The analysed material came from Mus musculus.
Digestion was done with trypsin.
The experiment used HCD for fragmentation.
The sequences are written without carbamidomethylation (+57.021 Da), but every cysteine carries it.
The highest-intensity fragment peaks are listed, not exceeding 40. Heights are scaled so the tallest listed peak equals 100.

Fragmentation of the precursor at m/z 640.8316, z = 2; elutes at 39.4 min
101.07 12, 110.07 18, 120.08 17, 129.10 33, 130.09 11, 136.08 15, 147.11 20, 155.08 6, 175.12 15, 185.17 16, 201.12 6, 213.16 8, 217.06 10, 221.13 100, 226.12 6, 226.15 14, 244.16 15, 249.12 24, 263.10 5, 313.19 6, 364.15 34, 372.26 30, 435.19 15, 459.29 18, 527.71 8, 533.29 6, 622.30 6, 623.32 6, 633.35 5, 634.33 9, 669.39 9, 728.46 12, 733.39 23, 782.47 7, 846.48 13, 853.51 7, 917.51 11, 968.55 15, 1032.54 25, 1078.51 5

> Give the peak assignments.
120.08 → F immonium
129.10 → y(1)-18
130.09 → y(1)-17
147.11 → y(1)
185.17 → internal IV-28
213.16 → internal IV
221.13 → a(2)
226.15 → internal PK
249.12 → b(2)
263.10 → internal FD
364.15 → b(3)
372.26 → y(3)
435.19 → b(4)
634.33 → y(5)
669.39 → y(6)-64
733.39 → y(6)
782.47 → y(7)-64
846.48 → y(7)
917.51 → y(8)
968.55 → y(9)-64
1032.54 → y(9)

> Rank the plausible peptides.
TFDAIVM(+15.99)DPKK 98%